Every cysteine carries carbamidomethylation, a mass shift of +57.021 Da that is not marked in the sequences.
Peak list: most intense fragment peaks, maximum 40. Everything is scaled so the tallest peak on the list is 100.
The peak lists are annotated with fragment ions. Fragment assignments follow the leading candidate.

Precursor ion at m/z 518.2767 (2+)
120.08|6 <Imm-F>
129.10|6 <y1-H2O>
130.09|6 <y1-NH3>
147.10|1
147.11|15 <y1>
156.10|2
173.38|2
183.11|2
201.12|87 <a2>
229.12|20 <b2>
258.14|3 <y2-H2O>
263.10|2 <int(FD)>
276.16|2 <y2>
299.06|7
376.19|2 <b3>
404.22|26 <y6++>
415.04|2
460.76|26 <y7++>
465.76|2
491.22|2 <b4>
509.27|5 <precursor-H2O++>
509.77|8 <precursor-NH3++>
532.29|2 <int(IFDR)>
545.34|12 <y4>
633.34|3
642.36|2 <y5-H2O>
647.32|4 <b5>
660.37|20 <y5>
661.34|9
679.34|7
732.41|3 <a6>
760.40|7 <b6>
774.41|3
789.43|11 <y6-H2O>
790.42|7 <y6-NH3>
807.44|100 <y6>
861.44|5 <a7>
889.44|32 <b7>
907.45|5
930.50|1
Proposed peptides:
#1 DIFDRLEK - 0.99
Mods: none
Elemental formula: C46H74N12O15
Calculated mass: 1034.5397 Da
Explained intensity: 90%
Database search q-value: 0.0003
Species: Ferrimicrobium acidiphilum
Residues the ladder does not order: none

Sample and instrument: The sample analysed here came from Ferrimicrobium acidiphilum DSM 19497. The sample: strain: DSM 19497; material: cells. The protein sample was treated with trypsin for digestion. Instrument: Orbitrap Fusion; fragmentation: HCD.